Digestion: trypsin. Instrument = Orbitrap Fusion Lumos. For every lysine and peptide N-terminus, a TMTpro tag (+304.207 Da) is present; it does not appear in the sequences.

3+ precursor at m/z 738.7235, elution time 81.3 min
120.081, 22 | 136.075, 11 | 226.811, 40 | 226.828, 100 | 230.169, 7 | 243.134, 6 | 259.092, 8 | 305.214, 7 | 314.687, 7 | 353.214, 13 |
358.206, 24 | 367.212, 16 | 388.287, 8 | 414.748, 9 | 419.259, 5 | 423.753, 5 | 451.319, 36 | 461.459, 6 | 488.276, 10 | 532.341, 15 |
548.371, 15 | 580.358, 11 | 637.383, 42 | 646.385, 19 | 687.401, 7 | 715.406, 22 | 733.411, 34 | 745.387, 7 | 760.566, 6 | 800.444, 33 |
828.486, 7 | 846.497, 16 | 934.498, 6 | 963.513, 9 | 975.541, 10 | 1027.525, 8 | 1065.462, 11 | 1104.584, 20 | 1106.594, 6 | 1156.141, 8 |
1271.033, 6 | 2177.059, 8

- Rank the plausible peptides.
  GGINSLEEFYYGEK (secure, 99%)

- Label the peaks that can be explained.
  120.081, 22 [Imm-F] | 136.075, 11 [Imm-Y] | 226.811, 40 [n/a] | 226.828, 100 [n/a] | 230.169, 7 [n/a] | 243.134, 6 [int. LE] | 259.092, 8 [int. EE] | 305.214, 7 [intact tag] | 314.687, 7 [n/a] | 353.214, 13 [n/a] |
358.206, 24 [n/a] | 367.212, 16 [n/a] | 388.287, 8 [n/a] | 414.748, 9 [n/a] | 419.259, 5 [b2+] | 423.753, 5 [n/a] | 451.319, 36 [y1+] | 461.459, 6 [n/a] | 488.276, 10 [n/a] | 532.341, 15 [b3+] |
548.371, 15 [n/a] | 580.358, 11 [y2+] | 637.383, 42 [y3+] | 646.385, 19 [b4+] | 687.401, 7 [n/a] | 715.406, 22 [b5-H2O+] | 733.411, 34 [b5+] | 745.387, 7 [n/a] | 760.566, 6 [n/a] | 800.444, 33 [y4+] |
828.486, 7 [b6-H2O+] | 846.497, 16 [b6+] | 934.498, 6 [n/a] | 963.513, 9 [y5+] | 975.541, 10 [b7+] | 1027.525, 8 [n/a] | 1065.462, 11 [n/a] | 1104.584, 20 [b8+] | 1106.594, 6 [n/a] | 1156.141, 8 [n/a] |
1271.033, 6 [n/a] | 2177.059, 8 [n/a]